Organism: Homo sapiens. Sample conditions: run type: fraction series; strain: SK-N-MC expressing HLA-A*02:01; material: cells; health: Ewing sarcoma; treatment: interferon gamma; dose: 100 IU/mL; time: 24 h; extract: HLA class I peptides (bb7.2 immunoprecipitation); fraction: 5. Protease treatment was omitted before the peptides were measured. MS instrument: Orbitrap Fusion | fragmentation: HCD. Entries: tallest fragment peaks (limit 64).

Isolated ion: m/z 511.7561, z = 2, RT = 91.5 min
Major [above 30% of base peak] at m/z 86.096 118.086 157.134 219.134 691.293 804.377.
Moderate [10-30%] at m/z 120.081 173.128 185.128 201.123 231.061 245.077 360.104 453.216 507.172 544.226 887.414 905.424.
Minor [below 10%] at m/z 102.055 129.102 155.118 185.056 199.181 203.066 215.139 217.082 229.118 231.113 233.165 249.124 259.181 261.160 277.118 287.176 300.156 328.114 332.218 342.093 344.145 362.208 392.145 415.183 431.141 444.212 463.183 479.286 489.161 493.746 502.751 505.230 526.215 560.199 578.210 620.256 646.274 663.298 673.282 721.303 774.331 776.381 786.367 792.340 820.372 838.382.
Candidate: ALDDEFITV
Reliability: 99%
Also possible: none
Modifications: none
Elemental formula: C46H71N9O17
Error: +0.8 ppm
Bond coverage: 7 of 8
Taxon: Homo sapiens
Residues the ladder does not order: A1-L2
Matched peaks: 118.086 is y_1; 219.134 is y_2; 332.218 is y_3; 479.286 is y_4; 838.382 is y_7; 185.128 is b_2; 300.156 is b_3; 415.183 is b_4; 544.226 is b_5; 691.293 is b_6; 804.377 is b_7; 905.424 is b_8; 201.123 is y_2-H2O; 820.372 is y_7-H2O; 526.215 is b_5-H2O; 673.282 is b_6-H2O; 786.367 is b_7-H2O; 887.414 is b_8-H2O; 157.134 is a_2; 663.298 is a_6; 776.381 is a_7; 502.751 is parent-H2O 2+; 203.066 is int(DD-CO); 215.139 is int(IT); 217.082 is int(DE-CO); 229.118 is int(LD); 231.061 is int(DD); 233.165 is int(FI-CO); 245.077 is int(DE); 249.124 is int(EF-CO); 261.160 is int(FI); 277.118 is int(EF); 342.093 is int(DDE-H2O); 344.145 is int(LDD); 360.104 is int(DDE); 362.208 is int(FIT); 392.145 is int(DEF); 505.230 is int(DEFI); 507.172 is int(DDEF); 86.096 is immonium L/I; 102.055 is immonium E; 120.081 is immonium F